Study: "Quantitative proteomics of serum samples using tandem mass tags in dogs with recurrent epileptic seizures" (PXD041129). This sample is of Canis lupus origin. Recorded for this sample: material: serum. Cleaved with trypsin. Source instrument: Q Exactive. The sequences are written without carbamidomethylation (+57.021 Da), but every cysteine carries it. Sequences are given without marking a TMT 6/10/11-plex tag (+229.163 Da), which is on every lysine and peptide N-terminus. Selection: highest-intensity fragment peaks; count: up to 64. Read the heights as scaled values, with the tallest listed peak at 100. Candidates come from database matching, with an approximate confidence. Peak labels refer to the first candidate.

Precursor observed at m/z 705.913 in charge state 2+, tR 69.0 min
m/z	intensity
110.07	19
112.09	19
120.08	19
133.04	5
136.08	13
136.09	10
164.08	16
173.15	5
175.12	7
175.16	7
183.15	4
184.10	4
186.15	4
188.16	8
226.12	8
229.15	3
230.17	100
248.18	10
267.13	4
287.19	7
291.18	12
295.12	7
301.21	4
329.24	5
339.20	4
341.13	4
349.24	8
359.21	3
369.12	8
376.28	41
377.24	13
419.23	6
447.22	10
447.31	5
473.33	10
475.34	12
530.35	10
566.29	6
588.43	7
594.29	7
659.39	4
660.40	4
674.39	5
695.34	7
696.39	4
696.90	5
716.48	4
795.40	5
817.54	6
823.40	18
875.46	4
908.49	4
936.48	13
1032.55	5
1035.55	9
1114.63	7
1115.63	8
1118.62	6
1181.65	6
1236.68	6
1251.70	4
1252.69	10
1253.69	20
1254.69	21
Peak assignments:
376.28  y1
475.34  y2
588.43  y3
716.48  y4
817.54  y5
287.19  b1
447.22  b2
594.29  b3
695.34  b4
823.40  b5
936.48  b6
1035.55  b7
419.23  a2
566.29  a3
795.40  a5
908.49  a6
696.90  prec-H2O++
120.08  imm F
133.04  imm C(cam)
230.17  cleaved tag
Peptide call: GCFTQLVK [almost certain, 99%]
Molecular formula: C58[13C]8H109N13[15N]2O16S
Share of listed intensity explained: 46%
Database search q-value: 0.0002
Observed mass: 1409.811 Da